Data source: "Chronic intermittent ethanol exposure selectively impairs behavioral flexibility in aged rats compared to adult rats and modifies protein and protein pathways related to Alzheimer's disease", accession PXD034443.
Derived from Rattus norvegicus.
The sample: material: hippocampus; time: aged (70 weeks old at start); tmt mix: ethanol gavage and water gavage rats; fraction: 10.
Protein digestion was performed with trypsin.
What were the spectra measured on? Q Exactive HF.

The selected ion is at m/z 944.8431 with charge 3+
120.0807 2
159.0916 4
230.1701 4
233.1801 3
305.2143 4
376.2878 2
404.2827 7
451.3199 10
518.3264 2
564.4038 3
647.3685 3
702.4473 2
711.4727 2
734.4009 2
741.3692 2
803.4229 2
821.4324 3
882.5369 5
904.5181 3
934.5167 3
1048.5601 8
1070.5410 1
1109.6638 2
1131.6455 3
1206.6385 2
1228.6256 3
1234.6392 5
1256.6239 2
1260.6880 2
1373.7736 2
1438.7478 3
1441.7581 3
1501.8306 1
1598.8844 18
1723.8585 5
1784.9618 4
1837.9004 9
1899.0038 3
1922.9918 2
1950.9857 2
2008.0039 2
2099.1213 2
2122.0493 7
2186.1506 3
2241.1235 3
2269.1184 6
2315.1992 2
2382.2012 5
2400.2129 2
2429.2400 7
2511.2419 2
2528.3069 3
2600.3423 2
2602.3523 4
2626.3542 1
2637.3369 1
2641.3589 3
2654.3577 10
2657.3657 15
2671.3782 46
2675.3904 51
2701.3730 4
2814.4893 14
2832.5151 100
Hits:
1. (+304.21)-VNESSLNWPQLENIGNFIK(+304.21), carrying a sodium ion in place of a proton (+21.982 Da) at an undetermined site (fairly confident, 90%)
Identified fragments:
120.0807 2 Imm-F
159.0916 4 Imm-W
230.1701 4 ?
233.1801 3 ?
305.2143 4 whole tag
376.2878 2 a1
404.2827 7 b1
451.3199 10 y1
518.3264 2 b2
564.4038 3 y2
647.3685 3 b3
702.4473 2 ?
711.4727 2 y3
734.4009 2 b4
741.3692 2 ?
803.4229 2 b5-H2O
821.4324 3 b5
882.5369 5 y5
904.5181 3 ?
934.5167 3 b6
1048.5601 8 b7
1070.5410 1 ?
1109.6638 2 y7
1131.6455 3 ?
1206.6385 2 a8
1228.6256 3 ?
1234.6392 5 b8
1256.6239 2 ?
1260.6880 2 y8
1373.7736 2 y9
1438.7478 3 ?
1441.7581 3 ?
1501.8306 1 y10
1598.8844 18 y11
1723.8585 5 b12
1784.9618 4 y12
1837.9004 9 b13
1899.0038 3 y13
1922.9918 2 a14
1950.9857 2 b14
2008.0039 2 b15
2099.1213 2 y15
2122.0493 7 b16
2186.1506 3 y16
2241.1235 3 a17
2269.1184 6 b17
2315.1992 2 y17
2382.2012 5 b18
2400.2129 2 ?
2429.2400 7 y18
2511.2419 2 ?
2528.3069 3 ?
2600.3423 2 ?
2602.3523 4 ?
2626.3542 1 ?
2637.3369 1 ?
2641.3589 3 ?
2654.3577 10 ?
2657.3657 15 ?
2671.3782 46 ?
2675.3904 51 ?
2701.3730 4 ?
2814.4893 14 ?
2832.5151 100 parent